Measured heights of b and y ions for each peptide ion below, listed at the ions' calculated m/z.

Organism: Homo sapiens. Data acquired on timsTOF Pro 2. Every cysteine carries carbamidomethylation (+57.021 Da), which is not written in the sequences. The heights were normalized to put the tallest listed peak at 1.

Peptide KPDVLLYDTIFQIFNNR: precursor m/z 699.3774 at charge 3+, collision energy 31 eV
469.746 = 0.486 [y7^2];
523.282 = 0.842 [b9^2];
550.273 = 0.404 [y4];
553.334 = 1.000 [b5];
663.357 = 0.548 [y5];
666.419 = 0.699 [b6];
791.416 = 0.288 [y6];
938.484 = 0.425 [y7];
944.509 = 0.774 [b8];
1045.556 = 0.452 [b9];
1158.641 = 0.390 [b10];
1305.709 = 0.493 [b11]

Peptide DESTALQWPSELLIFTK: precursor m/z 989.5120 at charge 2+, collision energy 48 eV
245.077 = 0.712 [b2];
395.229 = 0.555 [y3];
433.157 = 0.781 [b4];
504.194 = 0.274 [b5];
508.313 = 0.411 [y4];
617.278 = 1.000 [b6];
621.397 = 0.493 [y5];
734.481 = 0.897 [y6];
745.336 = 0.966 [b7];
863.524 = 0.829 [y7];
931.416 = 0.575 [b8];
950.556 = 0.500 [y8];
1047.609 = 0.925 [y9];
1233.688 = 0.582 [y10];
1357.627 = 0.068 [b12]

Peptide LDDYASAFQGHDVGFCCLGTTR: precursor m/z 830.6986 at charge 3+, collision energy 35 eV
229.118 = 0.148 [b2];
344.145 = 0.590 [b3];
434.194 = 0.130 [y7^2];
434.236 = 0.408 [y4];
507.209 = 0.181 [b4];
507.728 = 0.123 [y8^2];
536.239 = 0.097 [y9^2];
547.320 = 0.218 [y5];
578.246 = 0.375 [b5];
603.265 = 0.114 [b11^2];
643.287 = 0.167 [y11^2];
660.778 = 0.098 [b12^2];
665.278 = 0.096 [b6];
707.350 = 0.219 [y6];
710.312 = 0.229 [b13^2];
711.816 = 0.203 [y12^2];
736.315 = 0.234 [b7];
738.823 = 0.071 [b14^2];
740.327 = 0.268 [y13^2];
804.356 = 0.274 [y14^2];
812.357 = 0.129 [b15^2];
867.381 = 0.243 [y7];
877.891 = 0.684 [y15^2];
883.383 = 0.099 [b8];
892.373 = 0.091 [b16^2];
913.409 = 0.493 [y16^2];
956.925 = 1.000 [y17^2];
972.388 = 0.294 [b17^2];
992.444 = 0.535 [y18^2];
1011.442 = 0.109 [b9];
1014.450 = 0.198 [y8];
1028.930 = 0.062 [b18^2];
1057.441 = 0.114 [b19^2];
1068.463 = 0.106 [b10];
1071.471 = 0.181 [y9];
1073.975 = 0.368 [y19^2];
1131.489 = 0.307 [y20^2];
1158.488 = 0.091 [b21^2];
1170.539 = 0.147 [y10];
1189.002 = 0.240 [y21^2];
1285.566 = 0.068 [y11];
1320.549 = 0.082 [b12];
1419.618 = 0.051 [b13];
1422.625 = 0.069 [y12];
1479.647 = 0.022 [y13];
1607.705 = 0.056 [y14]

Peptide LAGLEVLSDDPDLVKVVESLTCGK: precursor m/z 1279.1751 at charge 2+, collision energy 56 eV
355.234 = 0.644 [b4];
484.277 = 0.432 [b5];
578.297 = 0.449 [y5];
583.345 = 0.076 [b6];
696.429 = 0.881 [b7];
898.488 = 0.432 [b9];
1013.515 = 1.000 [b10];
1338.679 = 0.203 [b13]

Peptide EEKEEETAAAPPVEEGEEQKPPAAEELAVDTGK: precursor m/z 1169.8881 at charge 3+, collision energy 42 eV
305.182 = 0.555 [y3];
519.277 = 0.303 [y5];
703.398 = 0.355 [y7];
774.315 = 0.503 [b6];
875.363 = 0.394 [b7];
1017.437 = 0.684 [b9];
1088.474 = 0.290 [b10];
1210.595 = 0.471 [y23^2];
1246.114 = 0.749 [y24^2];
1281.632 = 1.000 [y25^2];
1496.717 = 0.542 [y29^2]

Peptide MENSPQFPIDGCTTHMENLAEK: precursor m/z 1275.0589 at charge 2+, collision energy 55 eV
462.165 = 1.000 [b4];
559.218 = 0.540 [b5];
574.320 = 0.479 [y5];
687.277 = 0.638 [b6];
834.345 = 0.436 [b7];
1044.482 = 0.515 [b9]

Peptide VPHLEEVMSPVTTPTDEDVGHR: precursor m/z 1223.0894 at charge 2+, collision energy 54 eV
369.199 = 0.813 [y3];
447.271 = 0.716 [b4];
576.314 = 0.542 [b5];
705.357 = 0.619 [b6];
712.337 = 0.813 [y6];
804.425 = 0.316 [b7];
935.466 = 0.768 [b8];
1022.498 = 0.058 [b9];
1025.465 = 1.000 [y9];
1126.512 = 0.548 [y10];
1218.619 = 0.264 [b11];
1319.666 = 0.381 [b12];
1423.681 = 0.458 [y13];
1510.713 = 0.594 [y14]

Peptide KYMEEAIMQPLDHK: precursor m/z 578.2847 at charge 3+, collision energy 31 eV
341.149 = 0.546 [b5^2];
399.199 = 0.669 [y3];
609.336 = 1.000 [y5];
681.291 = 0.639 [b5];
737.394 = 0.823 [y6];
752.328 = 0.639 [b6];
865.412 = 0.531 [b7];
868.435 = 0.461 [y7];
996.453 = 0.546 [b8];
1124.511 = 0.531 [b9]

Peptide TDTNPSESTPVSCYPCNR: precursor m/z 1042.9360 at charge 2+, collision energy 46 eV
432.173 = 0.142 [b4];
449.193 = 0.586 [y3];
529.225 = 0.829 [b5];
546.245 = 1.000 [y4];
616.257 = 0.674 [b6];
709.309 = 0.687 [y5];
745.300 = 0.503 [b7];
832.332 = 0.994 [b8];
869.339 = 0.668 [y6];
933.380 = 0.349 [b9];
956.371 = 0.337 [y7];
1055.440 = 0.491 [y8];
1129.501 = 0.302 [b11];
1152.492 = 0.308 [y9];
1253.540 = 0.402 [y10];
1340.572 = 0.533 [y11];
1469.615 = 0.260 [y12]

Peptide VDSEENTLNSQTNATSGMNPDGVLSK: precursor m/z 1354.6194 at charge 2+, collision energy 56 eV
347.229 = 0.571 [y3];
446.297 = 1.000 [y4];
503.319 = 0.722 [y5];
674.263 = 0.699 [b6];
715.398 = 0.639 [y7];
775.310 = 0.729 [b7];
829.441 = 0.797 [y8];
888.395 = 0.677 [b8];
960.482 = 0.384 [y9];
1002.437 = 0.774 [b9];
1017.503 = 0.654 [y10];
1089.469 = 0.466 [b10];
1104.535 = 0.542 [y11];
1205.583 = 0.654 [y12];
1217.528 = 0.466 [b11];
1276.620 = 0.466 [y13];
1491.711 = 0.150 [y15];
1604.703 = 0.384 [b15]

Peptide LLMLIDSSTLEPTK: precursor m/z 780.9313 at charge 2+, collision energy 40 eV
345.213 = 0.973 [y3];
358.216 = 0.693 [b3];
471.300 = 0.880 [b4];
474.256 = 0.740 [y4];
584.384 = 0.207 [b5];
587.340 = 0.413 [y5];
688.388 = 0.867 [y6];
699.411 = 0.440 [b6];
775.420 = 0.460 [y7];
862.452 = 0.087 [y8];
977.479 = 1.000 [y9];
1090.563 = 0.993 [y10];
1203.647 = 0.447 [y11];
1216.649 = 0.213 [b11];
1334.687 = 0.333 [y12]